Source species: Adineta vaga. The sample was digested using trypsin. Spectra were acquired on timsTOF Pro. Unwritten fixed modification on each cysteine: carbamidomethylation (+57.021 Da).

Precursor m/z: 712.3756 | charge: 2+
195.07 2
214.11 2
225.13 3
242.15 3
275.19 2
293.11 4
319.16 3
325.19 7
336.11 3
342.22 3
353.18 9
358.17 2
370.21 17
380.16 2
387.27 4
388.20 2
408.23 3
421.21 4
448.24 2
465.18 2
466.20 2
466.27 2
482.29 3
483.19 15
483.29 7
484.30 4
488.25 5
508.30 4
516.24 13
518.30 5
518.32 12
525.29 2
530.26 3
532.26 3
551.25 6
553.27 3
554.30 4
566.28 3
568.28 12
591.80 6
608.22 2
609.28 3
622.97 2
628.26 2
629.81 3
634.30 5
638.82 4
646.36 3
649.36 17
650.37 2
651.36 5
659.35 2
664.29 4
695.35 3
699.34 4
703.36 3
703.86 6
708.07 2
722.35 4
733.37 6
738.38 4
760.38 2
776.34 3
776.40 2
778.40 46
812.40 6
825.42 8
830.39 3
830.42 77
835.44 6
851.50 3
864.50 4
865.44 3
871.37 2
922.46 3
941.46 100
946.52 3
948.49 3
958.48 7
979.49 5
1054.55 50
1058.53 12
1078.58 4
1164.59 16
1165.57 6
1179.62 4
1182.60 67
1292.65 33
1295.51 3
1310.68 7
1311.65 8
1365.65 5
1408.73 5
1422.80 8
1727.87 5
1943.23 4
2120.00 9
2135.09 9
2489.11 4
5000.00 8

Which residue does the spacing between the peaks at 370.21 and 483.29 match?
Taking the difference yields 113.08, in agreement with leucine or isoleucine (L/I), residue mass 113.08.

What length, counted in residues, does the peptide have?
Length: 11 residues.

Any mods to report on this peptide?
No, there is none to report.

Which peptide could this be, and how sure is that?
{"IQQIYEMMIVR": "near certain, 99%"}

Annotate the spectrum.
* 387.27 = y3
* 518.32 = y4
* 649.36 = y5
* 778.40 = y6
* 941.46 = y7
* 1054.55 = y8
* 1182.60 = y9
* 591.80 = y9^2+
* 1310.68 = y10
* 242.15 = b2
* 370.21 = b3
* 483.29 = b4
* 646.36 = b5
* 760.38 = y6-18
* 1164.59 = y9-18
* 1165.57 = y9-17
* 1292.65 = y10-18
* 353.18 = b3-17
* 466.27 = b4-17
* 342.22 = a3
* 703.86 = precursor-17^2+
* 293.11 = int(YE)
Another precursor seems to contribute: YGFDIPVDAICR (2+, m/z 713.35): b4 483.19, y5 634.30, y6 733.37, y7 830.42, y9 1058.53